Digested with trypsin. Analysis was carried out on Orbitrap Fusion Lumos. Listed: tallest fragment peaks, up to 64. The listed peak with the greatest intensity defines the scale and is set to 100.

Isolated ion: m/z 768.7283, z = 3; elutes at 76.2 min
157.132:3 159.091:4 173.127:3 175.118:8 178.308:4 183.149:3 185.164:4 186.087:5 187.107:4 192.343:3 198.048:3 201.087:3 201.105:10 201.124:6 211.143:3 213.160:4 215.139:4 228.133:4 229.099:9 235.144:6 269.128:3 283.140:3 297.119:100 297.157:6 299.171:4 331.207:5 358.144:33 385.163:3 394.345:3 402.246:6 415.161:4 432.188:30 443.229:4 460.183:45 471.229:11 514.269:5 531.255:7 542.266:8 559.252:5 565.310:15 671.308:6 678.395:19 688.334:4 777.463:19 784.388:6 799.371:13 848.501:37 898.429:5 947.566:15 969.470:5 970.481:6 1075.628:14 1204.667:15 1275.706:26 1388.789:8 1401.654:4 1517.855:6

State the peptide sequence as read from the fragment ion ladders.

The precursor m/z of 768.7283 at charge 3+ translates to a neutral mass of 2303.163 Da.

y ladder, read from the C-terminal end, beginning with water plus a proton (19.018):
y1 175.118: +156.100 = R
y? 331.207: +156.089 = a gap that fits R, or G + V (order open)
y? 402.246: +71.039 = A
y? 565.310: +163.064 = Y
y? 678.395: +113.085 = L/I
y? 777.463: +99.068 = V
y? 848.501: +71.038 = A
y? 947.566: +99.065 = V
y? 1075.628: +128.062 = Q
y? 1204.667: +129.039 = E
y? 1275.706: +71.039 = A
y? 1388.789: +113.083 = L/I
What remains between the final y ion and the whole peptide (MH+)? 915.38 = a gap (residues unknown)

Here is the b series, read from the N-terminus and starting from a proton (1.007):
b? 297.119: +296.112 = a gap (residues unknown)
b? 460.183: +163.064 = Y
b? 559.252: +99.069 = V

The complement of y 1388.789 lies 357.14 from b 559.252: a gap (residues unknown)

Combined: {296.112}YV{357.14}LAEQVAVLYA{156.089}R. These steps give only the mass of each gap. L stands for leucine or isoleucine, which have the same mass.

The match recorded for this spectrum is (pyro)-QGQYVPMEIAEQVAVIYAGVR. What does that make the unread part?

296.112: (pyro)-QGQ, 296.112 by calculation
357.14: PME, 357.136 by calculation
156.089: GV, 156.090 by calculation
The peptide's calculated mass is 2303.162 Da.

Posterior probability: 0.99
Identified fragments:
| m/z | ion |
|---|---|
| 175.118 | y1 |
| 331.207 | y3 |
| 402.246 | y4 |
| 565.310 | y5 |
| 678.395 | y6 |
| 777.463 | y7 |
| 848.501 | y8 |
| 947.566 | y9 |
| 1075.628 | y10 |
| 1204.667 | y11 |
| 1275.706 | y12 |
| 1388.789 | y13 |
| 297.119 | b3 |
| 460.183 | b4 |
| 559.252 | b5 |
| 432.188 | a4 |
| 531.255 | a5 |
| 185.164 | int(VI-CO) |
| 186.087 | int(GQ) |
| 201.087 | int(AE) |
| 201.105 | int(PM-CO) |
| 213.160 | int(VI) |
| 228.133 | int(QV) |
| 229.099 | int(PM) |
| 299.171 | int(QVA) |
| 358.144 | int(PME) |
| 471.229 | int(PMEI) |
| 542.266 | int(PMEIA) |
| 671.308 | int(PMEIAE) |